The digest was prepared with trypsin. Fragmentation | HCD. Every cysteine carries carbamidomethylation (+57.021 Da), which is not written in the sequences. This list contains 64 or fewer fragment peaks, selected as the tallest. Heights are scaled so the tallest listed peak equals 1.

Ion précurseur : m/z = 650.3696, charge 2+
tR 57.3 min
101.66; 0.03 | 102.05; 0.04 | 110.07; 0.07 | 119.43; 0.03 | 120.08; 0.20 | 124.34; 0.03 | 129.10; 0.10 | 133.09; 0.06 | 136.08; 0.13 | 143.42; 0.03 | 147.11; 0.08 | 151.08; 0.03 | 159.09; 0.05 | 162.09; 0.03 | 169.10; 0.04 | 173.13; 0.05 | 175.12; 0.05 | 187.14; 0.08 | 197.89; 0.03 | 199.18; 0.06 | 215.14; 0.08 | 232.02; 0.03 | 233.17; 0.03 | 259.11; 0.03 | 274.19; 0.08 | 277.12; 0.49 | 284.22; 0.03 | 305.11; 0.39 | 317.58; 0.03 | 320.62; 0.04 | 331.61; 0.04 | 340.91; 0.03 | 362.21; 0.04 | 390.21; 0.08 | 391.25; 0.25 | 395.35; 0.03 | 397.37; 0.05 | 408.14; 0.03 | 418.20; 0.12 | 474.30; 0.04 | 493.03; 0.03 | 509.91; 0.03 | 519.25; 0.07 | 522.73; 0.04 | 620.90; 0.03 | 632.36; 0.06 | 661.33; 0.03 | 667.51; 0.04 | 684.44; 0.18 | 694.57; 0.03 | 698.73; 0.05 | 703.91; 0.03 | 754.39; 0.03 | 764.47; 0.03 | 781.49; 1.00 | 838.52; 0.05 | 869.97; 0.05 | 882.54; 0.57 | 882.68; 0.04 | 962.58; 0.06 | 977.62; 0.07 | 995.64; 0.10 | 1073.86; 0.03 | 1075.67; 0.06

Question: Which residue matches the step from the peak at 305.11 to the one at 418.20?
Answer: The gap equals 113.09 and corresponds to leucine or isoleucine (L/I), which has a residue mass of 113.08.

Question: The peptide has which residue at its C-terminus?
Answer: R, that is, arginine.

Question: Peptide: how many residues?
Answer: Residues: 11.

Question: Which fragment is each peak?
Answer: y1 (175.12), y2 (274.19), y4 (474.30), y6 (684.44), y7 (781.49), y7++ (391.25), y8 (882.54), y9 (995.64), b2 (305.11), b3 (418.20), b4 (519.25), y7-NH3 (764.47), y9-H2O (977.62), a2 (277.12), a3 (390.21), internal-LT-CO (187.14), internal-LT (215.14), F immonium (120.08)

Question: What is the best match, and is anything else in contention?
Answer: [+42.0106]-DFLTPPLLSVR, probability 99%

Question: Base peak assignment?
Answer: The m/z 781.49 peak is y7, meaning the last 7 residues (PPLLSVR), charge 1+.

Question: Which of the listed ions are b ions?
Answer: b2, b3 and b4.